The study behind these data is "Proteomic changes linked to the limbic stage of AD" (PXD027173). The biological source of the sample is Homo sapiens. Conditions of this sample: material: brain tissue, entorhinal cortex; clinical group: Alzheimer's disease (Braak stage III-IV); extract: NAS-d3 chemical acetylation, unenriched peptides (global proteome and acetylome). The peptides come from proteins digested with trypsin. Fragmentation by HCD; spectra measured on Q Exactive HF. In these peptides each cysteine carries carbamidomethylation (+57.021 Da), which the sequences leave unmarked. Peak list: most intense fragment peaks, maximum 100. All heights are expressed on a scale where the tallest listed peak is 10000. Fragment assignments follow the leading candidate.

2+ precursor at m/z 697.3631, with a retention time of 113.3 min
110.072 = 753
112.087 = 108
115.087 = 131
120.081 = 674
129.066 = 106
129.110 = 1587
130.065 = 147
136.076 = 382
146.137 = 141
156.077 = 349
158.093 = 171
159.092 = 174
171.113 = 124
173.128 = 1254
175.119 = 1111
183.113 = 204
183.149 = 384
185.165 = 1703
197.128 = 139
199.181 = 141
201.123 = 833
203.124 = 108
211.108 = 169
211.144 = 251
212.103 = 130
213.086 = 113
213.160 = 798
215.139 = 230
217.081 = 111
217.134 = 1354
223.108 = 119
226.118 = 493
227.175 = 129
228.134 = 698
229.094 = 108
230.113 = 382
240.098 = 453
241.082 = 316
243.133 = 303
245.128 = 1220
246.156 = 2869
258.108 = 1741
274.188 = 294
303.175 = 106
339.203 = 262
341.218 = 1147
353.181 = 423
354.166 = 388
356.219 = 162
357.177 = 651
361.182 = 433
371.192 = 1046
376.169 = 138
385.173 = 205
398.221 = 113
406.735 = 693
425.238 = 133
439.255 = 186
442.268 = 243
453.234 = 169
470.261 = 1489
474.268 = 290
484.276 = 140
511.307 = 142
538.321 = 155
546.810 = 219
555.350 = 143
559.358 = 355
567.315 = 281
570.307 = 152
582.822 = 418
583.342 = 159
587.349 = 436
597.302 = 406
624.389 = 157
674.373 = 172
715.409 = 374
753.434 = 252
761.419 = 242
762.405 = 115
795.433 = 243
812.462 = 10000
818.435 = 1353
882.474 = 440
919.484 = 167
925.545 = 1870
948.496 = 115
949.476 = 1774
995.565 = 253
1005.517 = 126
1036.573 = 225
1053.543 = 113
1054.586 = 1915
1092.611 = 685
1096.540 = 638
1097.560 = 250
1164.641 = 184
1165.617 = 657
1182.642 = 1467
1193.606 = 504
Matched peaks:
mz,ion
175.119,y1 +R
274.188,y2 +V
559.358,y5 +VSV
674.373,y6 +D
761.419,y7 +S
818.435,y8 +G
949.476,y9 +M
1096.540,y10 +F
1193.606,y11 +P
597.302,y11^2
201.123,b2 +SI
158.093,y1-NH3
183.113,b2-H2O
173.128,a2
112.087,Imm-R-NH3
120.081,Imm-F
Ranked matches:
#1 SIPFMGSDVSVVR, probability 0.99
Modified residues: none
Chemical formula: C61H100N16O19S
Calculated monoisotopic mass: 1392.7071 Da
Mass error: +3.2 ppm
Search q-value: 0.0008
Organism: Homo sapiens